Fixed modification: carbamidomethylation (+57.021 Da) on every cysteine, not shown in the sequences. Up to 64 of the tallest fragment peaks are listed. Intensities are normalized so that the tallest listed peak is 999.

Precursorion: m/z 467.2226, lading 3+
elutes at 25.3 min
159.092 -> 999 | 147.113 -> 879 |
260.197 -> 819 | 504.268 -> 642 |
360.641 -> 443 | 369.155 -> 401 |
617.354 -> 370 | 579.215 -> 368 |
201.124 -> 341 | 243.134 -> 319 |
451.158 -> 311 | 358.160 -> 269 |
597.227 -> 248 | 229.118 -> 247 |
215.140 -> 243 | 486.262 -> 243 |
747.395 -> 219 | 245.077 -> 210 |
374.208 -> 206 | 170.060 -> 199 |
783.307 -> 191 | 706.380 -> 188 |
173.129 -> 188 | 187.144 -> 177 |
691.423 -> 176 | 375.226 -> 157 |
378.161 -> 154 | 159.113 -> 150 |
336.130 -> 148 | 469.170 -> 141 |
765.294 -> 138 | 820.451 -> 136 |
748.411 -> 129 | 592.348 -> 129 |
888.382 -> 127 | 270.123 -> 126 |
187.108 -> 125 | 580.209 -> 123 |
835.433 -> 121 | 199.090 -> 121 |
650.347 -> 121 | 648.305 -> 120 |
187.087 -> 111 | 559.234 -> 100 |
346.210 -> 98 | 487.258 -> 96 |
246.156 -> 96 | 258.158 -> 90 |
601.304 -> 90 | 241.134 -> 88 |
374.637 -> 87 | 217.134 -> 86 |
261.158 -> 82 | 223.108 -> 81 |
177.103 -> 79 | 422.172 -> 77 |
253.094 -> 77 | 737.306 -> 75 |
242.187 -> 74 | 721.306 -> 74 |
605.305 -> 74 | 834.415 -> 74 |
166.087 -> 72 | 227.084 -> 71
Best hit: ESHDQWIEDIK
Est. probability: 99%
Chemical formula: C61H90N16O22; Calculated monoisotopic mass: 1398.6416 Da; Precursor mass error: +3.1 ppm; Explained intensity: 57%; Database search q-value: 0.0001; Precursor neutral mass: 1398.646 Da; Residues the ladder does not order: E1-D4
Ion assignments:
mz,ion
147.113,y1
159.092,imm(W)
201.124,internal DI-CO
215.140,internal IE-CO
229.118,internal DI
242.187,y2-H2O
243.134,internal IE
245.077,internal ED
253.094,internal HD
260.197,y2
336.130,b3-H2O
358.160,internal IED
375.226,y3
451.158,b4-H2O
469.170,b4
486.262,y4-H2O
504.268,y4
579.215,b5-H2O
597.227,b5
617.354,y5
765.294,b6-H2O
783.307,b6

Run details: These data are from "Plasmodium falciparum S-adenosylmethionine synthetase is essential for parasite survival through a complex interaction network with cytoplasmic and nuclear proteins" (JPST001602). The study characterises S-adenosylmethionine synthetase (PfSAMS) of Plasmodium falciparum with a conditional knockdown and proximity-dependent biotin identification (BioID). Parasite lines expressing PfSAMS fused to GFP-BirA were biotin-labelled, and biotinylated proteins from schizonts or gametocytes were enriched on streptavidin and compared with controls to define the PfSAMS interaction network. Experimental condition: organism: Plasmodium falciparum; strain: NF54; extract: streptavidin pull-down of biotinylated proteins; method: nanoLC-MS/MS Orbitrap Exploris 480 DDA positive mode. Proteolysis: trypsin. Fragmented using HCD.